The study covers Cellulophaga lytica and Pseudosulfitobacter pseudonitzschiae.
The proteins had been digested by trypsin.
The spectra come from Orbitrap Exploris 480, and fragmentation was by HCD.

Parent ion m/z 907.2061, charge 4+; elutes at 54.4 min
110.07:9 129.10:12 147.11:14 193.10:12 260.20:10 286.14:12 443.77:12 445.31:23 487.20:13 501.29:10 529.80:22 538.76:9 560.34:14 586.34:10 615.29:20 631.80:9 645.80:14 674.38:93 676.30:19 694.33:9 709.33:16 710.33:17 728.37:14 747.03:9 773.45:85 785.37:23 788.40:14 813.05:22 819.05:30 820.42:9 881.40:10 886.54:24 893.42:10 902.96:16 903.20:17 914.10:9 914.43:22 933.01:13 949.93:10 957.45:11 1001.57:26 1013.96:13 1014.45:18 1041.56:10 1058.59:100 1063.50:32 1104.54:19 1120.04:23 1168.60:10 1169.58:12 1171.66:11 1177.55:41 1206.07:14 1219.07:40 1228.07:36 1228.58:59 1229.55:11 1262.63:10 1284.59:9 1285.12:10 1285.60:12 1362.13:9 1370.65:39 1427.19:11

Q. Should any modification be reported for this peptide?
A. No, nothing to report.

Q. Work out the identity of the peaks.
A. 147.11 y1 +K | 260.20 y2 +I | 445.31 y4 +GK | 560.34 y5 +D | 674.38 y6 +N | 773.45 y7 +V | 886.54 y8 +L | 443.77 y8^2 | 1001.57 y9 +D | 501.29 y9^2 | 1058.59 y10 +G | 529.80 y10^2 | 1171.66 y11 +L | 586.34 y11^2 | 933.01 y17^2 | 1168.60 y21^2 | 487.20 b4 | 615.29 b5 +K | 728.37 b6 +I | 957.45 b8 +ND | 645.80 b10^2 +FW | 710.33 b11^2 +E | 881.40 b14^2 +DNI | 949.93 b15^2 +H | 1013.96 b16^2 +Q | 676.30 b16^3 | 1063.50 b17^2 +V | 709.33 b17^3 | 1120.04 b18^2 +L | 747.03 b18^3 | 1177.55 b19^2 +D | 785.37 b19^3 | 1228.07 b20^2 +T | 819.05 b20^3 | 1370.65 b23^2 +LGD | 914.10 b23^3 | 1427.19 b24^2 +L | 129.10 y1-18 | 1041.56 y10-17 | 1219.07 b20-18^2 | 1362.13 b23-17^2 | 193.10 a2 | 902.96 precursor-17^4 | 286.14 internal-LGD | 110.07 H immonium | 903.20 precursor-17^4 isotope | 914.43 b23^3 isotope | 1014.45 b16^2 isotope | 1228.58 b20^2 isotope

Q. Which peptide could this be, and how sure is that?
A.
1. GYEHKINDFWEDNIHQVLDTLGDLVNDGKIK, 99%